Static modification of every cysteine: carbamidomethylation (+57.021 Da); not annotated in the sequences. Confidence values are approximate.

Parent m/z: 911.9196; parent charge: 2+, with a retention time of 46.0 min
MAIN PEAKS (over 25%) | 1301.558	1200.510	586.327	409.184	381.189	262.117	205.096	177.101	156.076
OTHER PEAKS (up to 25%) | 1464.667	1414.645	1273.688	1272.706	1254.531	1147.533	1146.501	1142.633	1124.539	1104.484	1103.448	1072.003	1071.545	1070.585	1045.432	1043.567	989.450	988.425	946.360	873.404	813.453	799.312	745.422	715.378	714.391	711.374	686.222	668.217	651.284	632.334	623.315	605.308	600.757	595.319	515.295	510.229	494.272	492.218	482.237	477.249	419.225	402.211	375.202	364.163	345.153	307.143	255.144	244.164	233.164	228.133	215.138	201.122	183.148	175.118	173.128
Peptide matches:
  GFGFITPDDGGEDLFVH, firm, 99%
PTMs: none | Calculated mass: 1821.8210 Da | Share of listed intensity explained: 52% | Precursor neutral mass: 1821.825 Da | Peptide ends: one end was not made by the enzyme | Order not shown by the fragments: G1-F2, G10-D13
Ions assigned: 156.076 = y1, 177.101 = a2, 205.096 = b2, 215.138 = internal IT, 255.144 = y2, 262.117 = b3, 381.189 = a4, 402.211 = y3, 409.184 = b4, 419.225 = internal GFIT, 515.295 = y4, 595.319 = a6, 600.757 = y11^2, 605.308 = b6-H2O, 623.315 = b6, 651.284 = y12^2, 873.404 = y8, 988.425 = y9, 1103.448 = y10, 1200.510 = y11, 1301.558 = y12, 1414.645 = y13

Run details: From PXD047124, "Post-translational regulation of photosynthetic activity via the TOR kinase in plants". Organism: Nicotiana benthamiana. The study asks how TOR kinase regulates the chloroplast ppGpp synthase RSH3. Proteomic runs in Nicotiana benthamiana leaves test proximity labelling of proteins by TurboID-LST8 against a TurboID-YFP control (with or without co-expressed RSH3-GFP, 30 min or 2 h biotin). They also map phosphosites on immunoprecipitated RSH3 N-terminal region-GFP after TOR inhibition with AZD-8055 or a mock control. The sample: material: leaf; treatment: vehicle (DMSO). Cleaved with trypsin. Acquisition: HCD on Q Exactive.